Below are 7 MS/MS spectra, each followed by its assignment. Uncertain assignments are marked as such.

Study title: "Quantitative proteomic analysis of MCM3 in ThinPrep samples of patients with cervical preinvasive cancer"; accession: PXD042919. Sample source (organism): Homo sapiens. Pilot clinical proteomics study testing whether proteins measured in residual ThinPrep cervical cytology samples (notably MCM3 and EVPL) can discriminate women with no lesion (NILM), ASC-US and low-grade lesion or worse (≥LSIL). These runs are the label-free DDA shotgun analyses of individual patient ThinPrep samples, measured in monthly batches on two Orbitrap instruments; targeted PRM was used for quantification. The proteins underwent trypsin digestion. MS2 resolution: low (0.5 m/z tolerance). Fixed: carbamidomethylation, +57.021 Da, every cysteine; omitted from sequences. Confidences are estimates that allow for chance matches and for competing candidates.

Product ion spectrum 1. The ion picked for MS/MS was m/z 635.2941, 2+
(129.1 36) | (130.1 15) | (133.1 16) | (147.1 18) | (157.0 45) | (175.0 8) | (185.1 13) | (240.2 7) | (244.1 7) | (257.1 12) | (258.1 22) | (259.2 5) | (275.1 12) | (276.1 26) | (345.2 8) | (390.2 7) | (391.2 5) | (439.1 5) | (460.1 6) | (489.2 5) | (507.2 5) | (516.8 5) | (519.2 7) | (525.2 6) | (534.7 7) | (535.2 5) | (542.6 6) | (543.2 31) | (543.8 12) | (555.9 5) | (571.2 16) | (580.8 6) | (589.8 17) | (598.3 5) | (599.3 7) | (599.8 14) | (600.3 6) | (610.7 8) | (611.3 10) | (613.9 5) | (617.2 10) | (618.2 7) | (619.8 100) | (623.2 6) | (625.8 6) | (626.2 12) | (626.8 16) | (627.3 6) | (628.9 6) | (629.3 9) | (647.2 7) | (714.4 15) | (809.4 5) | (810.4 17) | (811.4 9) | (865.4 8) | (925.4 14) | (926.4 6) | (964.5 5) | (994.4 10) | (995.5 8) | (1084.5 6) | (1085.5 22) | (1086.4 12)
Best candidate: ALCDYKQDQ(deam)K (confidence 65%); else ALCDYKQ(deam)DQK (confidence 30%)
The site of the modification is ambiguous.
Fragment ions under the best match: 129.1 -> y1-H2O, 147.1 -> y1, 157.0 -> a2, 185.1 -> b2, 258.1 -> y2-H2O, 276.1 -> y2, 345.2 -> b3, 460.1 -> b4, 519.2 -> y4, 543.2 -> y8 2+, 599.8 -> y9 2+, 623.2 -> b5, 626.2 -> precursor-H2O 2+, 629.3 -> y5-H2O, 810.4 -> y6, 811.4 -> y6 isotope, 925.4 -> y7, 926.4 -> y7 isotope, 994.4 -> b8, 995.5 -> b8 isotope, 1085.5 -> y8, 1086.4 -> y8 isotope

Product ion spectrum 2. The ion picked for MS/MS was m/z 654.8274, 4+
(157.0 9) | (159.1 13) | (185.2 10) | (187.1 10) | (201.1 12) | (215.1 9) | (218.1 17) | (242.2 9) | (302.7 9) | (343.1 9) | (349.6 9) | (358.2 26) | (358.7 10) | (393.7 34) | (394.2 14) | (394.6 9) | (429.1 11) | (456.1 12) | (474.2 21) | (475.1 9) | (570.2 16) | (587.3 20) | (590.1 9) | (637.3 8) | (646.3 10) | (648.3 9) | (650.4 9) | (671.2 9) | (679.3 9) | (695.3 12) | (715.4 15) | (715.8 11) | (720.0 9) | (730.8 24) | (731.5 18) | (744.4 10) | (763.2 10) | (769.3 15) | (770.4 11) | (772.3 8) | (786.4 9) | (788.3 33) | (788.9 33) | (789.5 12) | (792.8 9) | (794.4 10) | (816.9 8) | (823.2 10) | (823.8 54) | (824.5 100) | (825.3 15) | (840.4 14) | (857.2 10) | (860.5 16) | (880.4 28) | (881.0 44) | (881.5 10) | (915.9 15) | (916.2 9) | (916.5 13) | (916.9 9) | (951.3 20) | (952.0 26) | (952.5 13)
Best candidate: QCANLQAAIADAE(me)QRGEMALKDAK (confidence 10%); else QCANLQAAIADAEQRGE(me)MALKDAK (confidence 10%); else QCANLQAAIADAEQR(me)GEMALKDAK (confidence 10%); else QCANLQAAIADAEQRGEMALKD(me)AK (confidence 5%)
The site of the modification is ambiguous.
Fragment ions under the best match: 201.1 -> y2-NH3, 218.1 -> y2, 343.1 -> b3-NH3, 393.7 -> b7 2+, 456.1 -> b4-H2O, 474.2 -> b4, 475.1 -> b4 isotope, 587.3 -> b5, 695.3 -> y12 2+, 715.4 -> b6, 730.8 -> y13 2+, 769.3 -> b7-NH3, 786.4 -> b7, 788.3 -> y14 2+, 823.8 -> y15 2+, 840.4 -> b8-NH3, 880.4 -> y16 2+, 916.2 -> y17 2+

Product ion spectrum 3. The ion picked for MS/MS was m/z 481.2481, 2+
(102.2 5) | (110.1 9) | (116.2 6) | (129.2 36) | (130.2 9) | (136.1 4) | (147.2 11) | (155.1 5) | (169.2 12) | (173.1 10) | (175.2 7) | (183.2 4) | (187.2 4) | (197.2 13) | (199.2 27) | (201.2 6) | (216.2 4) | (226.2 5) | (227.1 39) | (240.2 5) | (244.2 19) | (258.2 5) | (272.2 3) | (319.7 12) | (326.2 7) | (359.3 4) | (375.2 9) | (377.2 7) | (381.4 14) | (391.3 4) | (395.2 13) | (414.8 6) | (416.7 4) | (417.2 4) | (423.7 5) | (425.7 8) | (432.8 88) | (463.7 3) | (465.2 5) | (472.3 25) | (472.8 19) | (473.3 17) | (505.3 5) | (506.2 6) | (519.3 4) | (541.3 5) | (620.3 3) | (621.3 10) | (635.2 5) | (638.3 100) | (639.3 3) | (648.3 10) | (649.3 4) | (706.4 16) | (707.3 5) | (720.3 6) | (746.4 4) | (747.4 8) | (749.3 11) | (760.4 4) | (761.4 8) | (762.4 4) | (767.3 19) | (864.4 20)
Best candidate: EALTSTN(deam)PK (confidence 99%)
Formula: C40H68N10O17
Fragment ions: 102.2 -> a1, 129.2 -> y1-H2O, 147.2 -> y1, 173.1 -> a2, 183.2 -> b2-H2O, 201.2 -> b2, 226.2 -> y2-H2O, 227.1 -> y2-NH3, 244.2 -> y2, 359.3 -> y3, 381.4 -> y7 2+, 472.3 -> precursor-H2O 2+, 648.3 -> y6, 649.3 -> y6 isotope, 761.4 -> y7, 762.4 -> y7 isotope

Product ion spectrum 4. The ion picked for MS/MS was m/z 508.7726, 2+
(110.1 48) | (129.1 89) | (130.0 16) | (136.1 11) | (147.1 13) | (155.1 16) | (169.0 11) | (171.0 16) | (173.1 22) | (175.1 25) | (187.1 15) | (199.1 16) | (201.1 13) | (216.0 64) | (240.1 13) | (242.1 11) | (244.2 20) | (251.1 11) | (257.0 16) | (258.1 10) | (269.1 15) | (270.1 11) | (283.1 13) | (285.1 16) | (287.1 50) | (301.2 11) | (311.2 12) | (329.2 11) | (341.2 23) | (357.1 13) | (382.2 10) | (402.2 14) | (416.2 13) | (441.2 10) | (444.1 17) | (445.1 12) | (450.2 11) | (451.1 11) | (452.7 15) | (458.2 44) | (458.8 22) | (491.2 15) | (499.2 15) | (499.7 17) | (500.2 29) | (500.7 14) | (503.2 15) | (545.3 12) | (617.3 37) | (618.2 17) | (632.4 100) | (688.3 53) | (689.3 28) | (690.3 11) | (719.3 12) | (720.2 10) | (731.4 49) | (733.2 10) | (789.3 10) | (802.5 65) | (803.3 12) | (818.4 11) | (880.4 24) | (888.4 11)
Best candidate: AGSIAGASASPK (confidence 99%)
Formula: C42H73N13O16
Cleavage: one end was not made by the enzyme
Fragment ions: 129.1 -> b2, 147.1 -> y1, 216.0 -> b3, 244.2 -> y2, 301.2 -> a4, 311.2 -> b4-H2O, 329.2 -> b4, 382.2 -> b5-H2O, 402.2 -> y4, 499.7 -> precursor-H2O 2+, 617.3 -> y7, 618.2 -> y7 isotope, 688.3 -> y8, 689.3 -> y8 isotope, 888.4 -> y10

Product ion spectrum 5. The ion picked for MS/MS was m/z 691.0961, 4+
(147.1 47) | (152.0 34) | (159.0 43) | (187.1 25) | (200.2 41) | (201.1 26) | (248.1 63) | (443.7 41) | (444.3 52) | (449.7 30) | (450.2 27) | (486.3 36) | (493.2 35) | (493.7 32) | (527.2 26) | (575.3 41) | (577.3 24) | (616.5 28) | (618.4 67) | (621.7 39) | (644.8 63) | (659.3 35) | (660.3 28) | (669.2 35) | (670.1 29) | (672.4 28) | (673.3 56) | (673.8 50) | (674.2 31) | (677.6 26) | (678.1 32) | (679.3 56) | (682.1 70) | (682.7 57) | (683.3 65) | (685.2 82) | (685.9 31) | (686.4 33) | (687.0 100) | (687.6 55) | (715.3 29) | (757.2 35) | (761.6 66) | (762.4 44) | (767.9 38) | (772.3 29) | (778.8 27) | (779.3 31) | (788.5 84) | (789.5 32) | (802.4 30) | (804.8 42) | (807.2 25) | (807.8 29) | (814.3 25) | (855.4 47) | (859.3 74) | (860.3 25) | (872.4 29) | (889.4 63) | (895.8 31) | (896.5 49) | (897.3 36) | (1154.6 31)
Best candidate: ADYEKHKVYACE(me)VTHQGLSSPVTK (confidence 85%)
Formula: C121H189N33O39S
Fragment ions: 147.1 -> y1, 159.0 -> a2, 187.1 -> b2, 248.1 -> y2, 444.3 -> y4, 486.3 -> b8 2+, 527.2 -> y10 2+, 618.4 -> y6, 715.3 -> b18 3+, 779.3 -> y14 2+, 788.5 -> y8, 789.5 -> y8 isotope, 804.8 -> b13 2+ or y21 3+, 814.3 -> y15 2+, 859.3 -> y22 3+, 872.4 -> b7, 895.8 -> y16 2+, 1154.6 -> y11

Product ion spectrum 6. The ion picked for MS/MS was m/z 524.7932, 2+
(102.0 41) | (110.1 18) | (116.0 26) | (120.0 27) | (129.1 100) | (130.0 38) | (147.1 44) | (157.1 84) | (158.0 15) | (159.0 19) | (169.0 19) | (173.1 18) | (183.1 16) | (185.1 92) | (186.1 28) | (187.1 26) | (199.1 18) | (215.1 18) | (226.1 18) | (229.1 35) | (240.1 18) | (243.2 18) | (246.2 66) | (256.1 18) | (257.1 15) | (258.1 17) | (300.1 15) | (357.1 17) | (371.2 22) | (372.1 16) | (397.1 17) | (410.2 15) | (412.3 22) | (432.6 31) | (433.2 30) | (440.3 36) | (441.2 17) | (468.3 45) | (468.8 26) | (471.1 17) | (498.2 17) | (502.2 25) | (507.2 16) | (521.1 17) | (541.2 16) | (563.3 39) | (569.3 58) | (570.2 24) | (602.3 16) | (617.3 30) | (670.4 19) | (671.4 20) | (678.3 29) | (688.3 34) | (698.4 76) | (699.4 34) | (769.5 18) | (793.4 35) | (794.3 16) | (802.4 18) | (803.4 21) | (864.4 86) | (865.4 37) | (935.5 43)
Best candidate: LAADDFR(me)VK (confidence 25%)
Fragment ions: 120.0 -> imm. F, 129.1 -> y1-H2O, 147.1 -> y1, 157.1 -> a2, 185.1 -> b2, 246.2 -> y2, 256.1 -> b3, 371.2 -> b4, 432.6 -> y7 2+, 468.3 -> y8 2+ or b5-H2O, 563.3 -> y4, 678.3 -> y5, 793.4 -> y6, 794.3 -> y6 isotope, 803.4 -> b7, 864.4 -> y7, 865.4 -> y7 isotope, 935.5 -> y8

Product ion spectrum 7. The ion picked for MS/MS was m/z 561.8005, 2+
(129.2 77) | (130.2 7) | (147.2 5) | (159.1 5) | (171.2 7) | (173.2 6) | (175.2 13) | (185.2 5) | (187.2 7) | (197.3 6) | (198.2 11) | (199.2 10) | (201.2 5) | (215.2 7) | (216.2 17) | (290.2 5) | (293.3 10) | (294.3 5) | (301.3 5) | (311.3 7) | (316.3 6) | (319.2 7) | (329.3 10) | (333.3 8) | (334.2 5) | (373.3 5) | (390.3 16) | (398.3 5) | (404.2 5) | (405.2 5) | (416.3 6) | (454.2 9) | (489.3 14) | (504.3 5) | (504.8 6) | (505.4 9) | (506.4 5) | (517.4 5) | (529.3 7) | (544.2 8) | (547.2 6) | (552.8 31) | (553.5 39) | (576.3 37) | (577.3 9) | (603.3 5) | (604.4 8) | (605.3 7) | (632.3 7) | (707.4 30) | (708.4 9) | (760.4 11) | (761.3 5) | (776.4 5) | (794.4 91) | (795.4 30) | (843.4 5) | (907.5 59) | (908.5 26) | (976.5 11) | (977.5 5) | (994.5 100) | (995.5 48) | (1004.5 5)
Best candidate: KSISMSVAGSR (confidence 99%)
Formula: C45H83N15O16S
Cleavage: one end was not made by the enzyme
Fragment ions: 175.2 -> y1, 198.2 -> b2-H2O, 216.2 -> b2, 311.3 -> b3-H2O, 319.2 -> y3, 329.3 -> b3, 373.3 -> y4-NH3, 390.3 -> y4, 398.3 -> b4-H2O, 416.3 -> b4, 454.2 -> y9 2+, 489.3 -> y5, 529.3 -> b5-H2O, 547.2 -> b5, 552.8 -> precursor-H2O 2+, 576.3 -> y6, 577.3 -> y6 isotope, 707.4 -> y7, 708.4 -> y7 isotope, 794.4 -> y8, 795.4 -> y8 isotope, 843.4 -> b9-H2O, 907.5 -> y9, 908.5 -> y9 isotope, 976.5 -> y10-H2O, 994.5 -> y10, 995.5 -> y10 isotope